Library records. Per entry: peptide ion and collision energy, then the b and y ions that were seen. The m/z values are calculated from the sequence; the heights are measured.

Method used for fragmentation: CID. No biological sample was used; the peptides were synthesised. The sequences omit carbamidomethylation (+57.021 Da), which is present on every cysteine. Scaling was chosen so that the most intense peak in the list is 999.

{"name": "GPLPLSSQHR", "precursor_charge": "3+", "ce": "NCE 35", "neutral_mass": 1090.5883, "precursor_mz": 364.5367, "msms": [[155.08, 110, "b(2)"], [268.17, 110, "b(3)"], [307.65, 30, "y(5)^2"], [412.72, 999, "y(7)^2"], [469.26, 280, "y(8)^2"], [614.30, 20, "y(5)"]]}

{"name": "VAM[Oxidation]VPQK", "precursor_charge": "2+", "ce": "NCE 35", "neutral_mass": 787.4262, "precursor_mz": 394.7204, "msms": [[147.11, 60, "y(1)"], [171.11, 260, "b(2)"], [275.17, 20, "y(2)"], [309.67, 130, "y(5)^2"], [318.15, 240, "b(3)"], [345.19, 190, "y(6)^2"], [372.22, 420, "y(3)"], [417.22, 160, "b(4)"], [471.29, 340, "y(4)"], [514.27, 30, "b(5)"], [618.33, 999, "y(5)"], [642.33, 80, "b(6)"], [689.37, 350, "y(6)"]]}

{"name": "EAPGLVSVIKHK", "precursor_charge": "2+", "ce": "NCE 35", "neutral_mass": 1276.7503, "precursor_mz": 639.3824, "msms": [[284.17, 50, "y(2)"], [412.27, 30, "y(3)"], [462.31, 10, "y(8)^2"], [468.25, 40, "b(5)"], [490.82, 30, "y(9)^2"], [525.35, 50, "y(4)"], [539.34, 999, "y(10)^2"], [566.33, 120, "b(11)^2"], [567.31, 50, "b(6)"], [574.86, 130, "y(11)^2"], [624.42, 50, "y(5)"], [654.35, 10, "b(7)"], [711.45, 150, "y(6)"], [753.41, 20, "b(8)"], [810.52, 100, "y(7)"], [866.50, 40, "b(9)"], [923.60, 20, "y(8)"], [980.63, 20, "y(9)"], [994.59, 20, "b(10)"], [1077.68, 40, "y(10)"], [1131.65, 20, "b(11)"]]}

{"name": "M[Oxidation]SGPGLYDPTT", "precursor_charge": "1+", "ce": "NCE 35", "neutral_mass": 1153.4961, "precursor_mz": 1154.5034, "msms": [[433.19, 20, "y(4)"], [559.25, 80, "b(6)"], [596.26, 30, "y(5)"], [709.34, 20, "y(6)"], [722.32, 190, "b(7)"], [837.34, 999, "b(8)"], [863.41, 260, "y(8)"], [920.44, 529, "y(9)"], [934.40, 10, "b(9)"], [1007.47, 20, "y(10)"], [1035.45, 280, "b(10)"]]}

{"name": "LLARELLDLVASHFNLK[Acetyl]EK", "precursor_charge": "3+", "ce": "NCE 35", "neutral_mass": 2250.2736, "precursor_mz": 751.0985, "msms": [[227.18, 20, "b(2)"], [227.66, 10, "b(4)^2"], [276.16, 30, "y(2)"], [405.27, 10, "b(7)^2"], [446.26, 100, "y(3)"], [454.31, 50, "b(4)"], [462.78, 130, "b(8)^2"], [479.26, 290, "y(7)^2"], [519.32, 130, "b(9)^2"], [522.78, 320, "y(8)^2"], [558.30, 300, "y(9)^2"], [559.34, 120, "y(4)"], [568.86, 100, "b(10)^2"], [583.36, 50, "b(5)"], [604.37, 50, "b(11)^2"], [607.83, 80, "y(10)^2"], [647.89, 160, "b(12)^2"], [664.37, 390, "y(11)^2"], [673.39, 360, "y(5)"], [696.44, 100, "b(6)"], [716.42, 140, "b(13)^2"], [721.89, 40, "y(12)^2"], [778.43, 30, "y(13)^2"], [789.95, 100, "b(14)^2"], [809.52, 80, "b(7)"], [820.46, 799, "y(6)"], [834.97, 50, "y(14)^2"], [846.98, 240, "b(15)^2"], [899.49, 70, "y(15)^2"], [903.52, 320, "b(16)^2"], [924.55, 999, "b(8)"], [957.52, 380, "y(7)"], [988.57, 460, "b(17)^2"], [1013.06, 60, "y(17)^2"], [1037.64, 500, "b(9)"], [1044.55, 609, "y(8)"], [1053.09, 599, "b(18)^2"], [1069.60, 20, "y(18)^2"], [1115.58, 529, "y(9)"], [1136.70, 320, "b(10)"], [1207.74, 280, "b(11)"], [1214.65, 50, "y(10)"], [1294.77, 210, "b(12)"], [1431.83, 10, "b(13)"]]}

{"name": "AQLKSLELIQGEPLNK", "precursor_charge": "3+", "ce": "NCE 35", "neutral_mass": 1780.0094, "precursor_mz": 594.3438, "msms": [[200.10, 10, "b(2)"], [261.16, 40, "y(2)"], [313.19, 30, "b(3)"], [329.18, 10, "y(6)^2"], [385.72, 10, "b(7)^2"], [393.21, 390, "y(7)^2"], [441.28, 90, "b(4)"], [442.27, 260, "b(8)^2"], [449.75, 140, "y(8)^2"], [471.29, 340, "y(4)"], [498.81, 889, "b(9)^2"], [506.30, 50, "y(9)^2"], [528.31, 20, "b(5)"], [562.84, 859, "b(10)^2"], [570.82, 50, "y(10)^2"], [600.34, 10, "y(5)"], [641.40, 60, "b(6)"], [655.87, 430, "b(12)^2"], [657.36, 999, "y(6)"], [670.87, 10, "y(12)^2"], [704.40, 20, "b(13)^2"], [734.92, 50, "y(13)^2"], [760.94, 90, "b(14)^2"], [770.44, 60, "b(7)"], [785.42, 709, "y(7)"], [791.46, 60, "y(14)^2"], [817.96, 350, "b(15)^2"], [883.52, 490, "b(8)"], [898.50, 30, "y(8)"], [996.61, 290, "b(9)"], [1011.58, 20, "y(9)"]]}

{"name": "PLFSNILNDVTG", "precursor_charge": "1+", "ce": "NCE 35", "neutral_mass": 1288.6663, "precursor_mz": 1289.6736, "msms": [[445.24, 20, "b(4)"], [559.29, 60, "b(5)"], [672.37, 380, "b(6)"], [731.39, 10, "y(7)"], [785.46, 190, "b(7)"], [899.50, 140, "b(8)"], [932.47, 20, "y(9)"], [1014.53, 729, "b(9)"], [1079.54, 200, "y(10)"], [1113.59, 999, "b(10)"], [1214.64, 480, "b(11)"]]}

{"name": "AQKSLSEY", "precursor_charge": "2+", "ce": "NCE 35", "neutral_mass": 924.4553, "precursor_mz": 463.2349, "msms": [[182.08, 636, "y(1)"], [200.10, 291, "b(2)"], [311.12, 91, "y(2)"], [328.20, 73, "b(3)"], [363.69, 127, "y(6)^2"], [372.70, 127, "b(7)^2"], [398.16, 236, "y(3)"], [415.23, 36, "b(4)"], [427.72, 145, "y(7)^2"], [511.24, 91, "y(4)"], [528.31, 309, "b(5)"], [598.27, 200, "y(5)"], [615.35, 254, "b(6)"], [726.37, 999, "y(6)"], [744.39, 836, "b(7)"]]}